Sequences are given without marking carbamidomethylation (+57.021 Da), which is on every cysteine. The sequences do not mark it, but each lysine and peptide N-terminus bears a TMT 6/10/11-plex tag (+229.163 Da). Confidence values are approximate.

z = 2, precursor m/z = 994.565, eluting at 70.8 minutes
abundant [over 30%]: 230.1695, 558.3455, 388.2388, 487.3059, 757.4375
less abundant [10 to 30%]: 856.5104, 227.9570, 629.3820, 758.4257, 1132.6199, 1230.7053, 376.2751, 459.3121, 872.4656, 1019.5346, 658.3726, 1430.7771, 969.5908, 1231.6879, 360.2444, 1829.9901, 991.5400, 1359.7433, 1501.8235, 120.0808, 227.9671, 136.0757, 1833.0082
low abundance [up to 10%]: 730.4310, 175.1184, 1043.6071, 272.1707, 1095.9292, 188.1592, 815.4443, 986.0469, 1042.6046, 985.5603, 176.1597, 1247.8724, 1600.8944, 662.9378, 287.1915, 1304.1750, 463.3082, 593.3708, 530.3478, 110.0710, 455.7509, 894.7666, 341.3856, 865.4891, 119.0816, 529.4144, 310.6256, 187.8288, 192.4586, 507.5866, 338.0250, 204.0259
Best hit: GTVAAEGGFLVVN[-17.0265]GQK 0.75
Observed mass: 1987.115 Da
Annotated peaks:
Imm-F	120.0808
tag ion	230.1695
b1	287.1915
a2	360.2444
y1	376.2751
b2	388.2388
a3	459.3121
b3	487.3059
a4	530.3478
b4	558.3455
b5	629.3820
y4	658.3726
a6	730.4310
y5	757.4375
b6	758.4257
b7	815.4443
y6	856.5104
b8	872.4656
y7	969.5908
parent-18^2	985.5603
parent-17^2	986.0469
a9	991.5400
b9	1019.5346
b10	1132.6199
y10	1230.7053
b11	1231.6879
y11	1359.7433
y12	1430.7771
y13	1501.8235
y14	1600.8944

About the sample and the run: Sample origin: Drosophila melanogaster. Enzyme used for proteolysis: trypsin. Data were collected with HCD fragmentation on Orbitrap Fusion.